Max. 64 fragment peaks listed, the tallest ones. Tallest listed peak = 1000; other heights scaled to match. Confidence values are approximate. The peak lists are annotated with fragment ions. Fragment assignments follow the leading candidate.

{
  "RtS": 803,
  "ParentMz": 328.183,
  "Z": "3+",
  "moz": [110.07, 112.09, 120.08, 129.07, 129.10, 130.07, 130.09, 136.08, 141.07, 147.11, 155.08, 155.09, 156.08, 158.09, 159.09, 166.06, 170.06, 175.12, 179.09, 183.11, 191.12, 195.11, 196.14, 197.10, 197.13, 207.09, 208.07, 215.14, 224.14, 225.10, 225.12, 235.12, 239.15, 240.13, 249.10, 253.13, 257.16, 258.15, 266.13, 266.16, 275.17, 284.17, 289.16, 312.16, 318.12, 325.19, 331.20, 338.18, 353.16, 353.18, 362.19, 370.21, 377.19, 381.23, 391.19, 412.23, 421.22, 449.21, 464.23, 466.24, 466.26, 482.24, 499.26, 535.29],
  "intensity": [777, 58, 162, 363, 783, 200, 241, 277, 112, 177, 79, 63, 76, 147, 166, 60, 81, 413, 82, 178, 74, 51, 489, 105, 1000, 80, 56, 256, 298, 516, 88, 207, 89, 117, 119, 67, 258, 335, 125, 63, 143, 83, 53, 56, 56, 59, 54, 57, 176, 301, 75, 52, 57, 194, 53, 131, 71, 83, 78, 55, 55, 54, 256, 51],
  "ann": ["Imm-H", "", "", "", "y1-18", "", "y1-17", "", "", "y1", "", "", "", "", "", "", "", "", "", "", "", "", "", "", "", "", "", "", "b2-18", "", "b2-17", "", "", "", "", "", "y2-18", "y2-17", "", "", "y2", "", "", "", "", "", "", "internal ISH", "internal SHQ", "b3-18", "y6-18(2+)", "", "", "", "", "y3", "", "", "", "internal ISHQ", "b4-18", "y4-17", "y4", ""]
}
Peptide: QLEISHQK 99%
Modifications: none | Elemental formula: C42H71N13O14 | Share of listed intensity explained: 38% | Backbone bonds with an ion: 4 of 7 | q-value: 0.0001 | From protein: Alpha-2-macroglobulin receptor-associated protein (Lrpap1, P55302) | Location: 300-307 | Organism: Mus musculus | Neutral mass: 981.527 Da | Stretches of unproven order: Q1-I4

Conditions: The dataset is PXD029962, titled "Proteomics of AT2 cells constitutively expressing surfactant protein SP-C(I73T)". The analysed material came from Mus musculus. Sample conditions: strain: C57BL/6J; material: isolated lung alveolar type 2 cells; genotype: Sftpc I73T knock-in (I73T/CreERT). The peptides result from digestion with trypsin. Acquisition: HCD on Q Exactive HF.